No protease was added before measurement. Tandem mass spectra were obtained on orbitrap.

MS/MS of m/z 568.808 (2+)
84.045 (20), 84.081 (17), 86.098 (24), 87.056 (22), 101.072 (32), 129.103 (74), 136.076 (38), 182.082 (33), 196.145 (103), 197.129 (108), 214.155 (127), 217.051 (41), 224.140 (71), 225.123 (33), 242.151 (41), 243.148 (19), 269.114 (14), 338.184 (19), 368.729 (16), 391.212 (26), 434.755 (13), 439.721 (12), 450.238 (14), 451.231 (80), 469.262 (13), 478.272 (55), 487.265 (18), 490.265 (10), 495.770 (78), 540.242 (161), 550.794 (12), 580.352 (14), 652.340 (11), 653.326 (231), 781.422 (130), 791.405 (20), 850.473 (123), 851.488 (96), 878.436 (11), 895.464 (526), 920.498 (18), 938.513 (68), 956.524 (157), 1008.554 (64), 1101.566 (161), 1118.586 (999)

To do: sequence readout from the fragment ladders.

The precursor ion (m/z 568.808, charge 2+) has a neutral mass of 1135.601 Da.

Reading the y ions from the C-terminus, with water plus a proton (19.018) as the start:
y1 182.082: +163.064 = Y
y2 269.114: +87.032 = S
y4 540.242: +271.128 = a gap that fits D + R (order open)
y5 653.326: +113.084 = L/I
y6 781.422: +128.096 = K
y7 895.464: +114.042 = N
y8 1008.554: +113.090 = L/I
Remaining mass between the last y ion and MH+: 128.05 = Q

Combined: QLNKL(271.128 Da)SY. These steps give only the mass of each gap. I and L are not distinguished.

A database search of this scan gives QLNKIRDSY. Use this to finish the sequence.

271.128: RD, 271.128 by calculation
Peptide mass: 1135.599 Da (calculated).

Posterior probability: 99%
Peak labels: [(182.08, "y1+"), (269.11, "y2+"), (540.24, "y4+"), (653.33, "y5+"), (781.42, "y6+"), (391.21, "y6++"), (895.46, "y7+"), (1008.55, "y8+"), (242.15, "b2+"), (434.76, "b7++"), (478.27, "b8++"), (878.44, "y7-NH3+"), (439.72, "y7-NH3++"), (495.77, "y8-H2O++"), (224.14, "b2-H2O+"), (225.12, "b2-NH3+"), (338.18, "b3-H2O+"), (580.35, "b5-NH3+"), (368.73, "b6-NH3++"), (938.51, "b8-NH3+"), (469.26, "b8-H2O++"), (101.07, "a1+"), (214.16, "a2+"), (243.15, "internal NK"), (84.05, "immonium Q-NH3"), (84.08, "immonium K-NH3"), (86.10, "immonium L/I"), (87.06, "immonium N"), (136.08, "immonium Y")]